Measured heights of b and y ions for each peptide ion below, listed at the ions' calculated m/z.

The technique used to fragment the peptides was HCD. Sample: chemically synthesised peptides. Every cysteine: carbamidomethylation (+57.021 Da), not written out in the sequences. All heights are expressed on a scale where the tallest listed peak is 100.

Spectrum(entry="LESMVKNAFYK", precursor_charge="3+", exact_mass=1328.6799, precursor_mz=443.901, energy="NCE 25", Mz=np.array([147.113,243.134,310.176,385.713,457.245,500.768,528.282,544.284,608.805,642.325,770.420,869.488]), h=np.array([12.2,17.5,5.9,1.4,1.9,6.9,4.2,100.0,69.8,11.0,10.5,8.8]), annotation=["y1","b2","y2","y6²⁺","y3","y8²⁺","y4","y9²⁺","y10²⁺","y5","y6","y7"])

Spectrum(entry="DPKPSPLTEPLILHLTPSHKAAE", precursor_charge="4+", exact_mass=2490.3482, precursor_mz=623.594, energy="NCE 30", Mz=np.array([148.060,213.087,263.137,311.663,341.182,368.205,370.190,418.230,418.729,420.714,438.235,439.582,483.251,509.628,525.267,545.786,551.319,555.289,586.325,602.328,622.320,642.321,656.370,658.870,685.381,715.412,717.732,735.404,739.373,763.938,769.932,828.459,836.451,840.421,878.983,935.525,953.505,965.494,984.052,1090.564,1203.648]), h=np.array([4.7,4.6,0.9,21.9,4.7,3.6,7.3,4.7,10.5,2.5,0.7,0.7,3.4,33.7,17.9,3.7,2.2,2.2,2.4,6.5,2.5,1.3,3.7,9.9,1.7,6.6,3.3,18.8,17.5,100.0,1.8,10.0,9.3,7.3,22.4,2.7,3.5,7.7,1.0,4.4,2.3]), annotation=["y1","b2","b5²⁺","b6²⁺","b3","b7²⁺","y7²⁺","y4","b8²⁺","y8²⁺","b4","y12³⁺","b9²⁺","y14³⁺","b5","y10²⁺","b15³⁺","y5","y16³⁺","y11²⁺","b6","y6","y18³⁺","y12²⁺","y19³⁺","y13²⁺","y20³⁺","b7","y7","y14²⁺","b14²⁺","y15²⁺","b8","y8","y16²⁺","y17²⁺","y9","b9","y18²⁺","y10","y11"])

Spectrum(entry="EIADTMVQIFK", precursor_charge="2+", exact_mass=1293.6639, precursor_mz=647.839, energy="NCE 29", Mz=np.array([147.113,243.134,294.181,314.171,407.265,429.198,433.744,526.776,530.246,535.324,583.318,634.392,661.286,760.355,765.433,866.480,888.413,981.507,1001.497,1052.544,1165.629]), h=np.array([10.2,26.7,22.4,3.0,13.4,2.4,2.8,0.9,1.6,22.3,0.5,33.9,1.4,2.3,33.7,41.6,1.7,43.7,0.7,100.0,1.2]), annotation=["y1","b2","y2","b3","y3","b4","y7²⁺","y9²⁺","b5","y4","y10²⁺","y5","b6","b7","y6","y7","b8","y8","b9","y9","y10"])

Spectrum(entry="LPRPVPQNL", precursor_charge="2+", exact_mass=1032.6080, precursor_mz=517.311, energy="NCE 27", Mz=np.array([132.102,211.144,246.145,282.187,330.713,367.245,374.203,394.742,451.764,460.769,464.298,471.256,563.366,570.325,660.419,667.377,788.478,823.478,902.521,920.531]), h=np.array([4.2,1.1,20.0,2.0,5.2,9.1,1.7,15.2,19.4,4.5,0.5,33.7,100.0,0.2,1.8,2.6,43.1,1.8,8.0,3.9]), annotation=["y1","b2","y2","b5²⁺","b6²⁺","b3","y3","b7²⁺","b8²⁺","y8²⁺","b4","y4","b5","y5","b6","y6","b7","y7","b8","y8"])

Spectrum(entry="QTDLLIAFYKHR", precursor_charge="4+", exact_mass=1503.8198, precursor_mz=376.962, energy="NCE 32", Mz=np.array([175.119,230.114,302.172,312.178,312.180,345.140,375.706,411.224,440.273,458.225,467.767,524.309,571.309,603.336,750.405,821.442]), h=np.array([52.3,20.3,29.7,50.7,50.7,49.4,49.1,66.1,64.6,39.4,21.4,3.9,7.9,100.0,49.1,32.7]), annotation=["y1","b2","y4²⁺","y2","y7³⁺","b3","y5²⁺","y6²⁺","y3","b4","y7²⁺","y8²⁺","b5","y4","y5","y6"])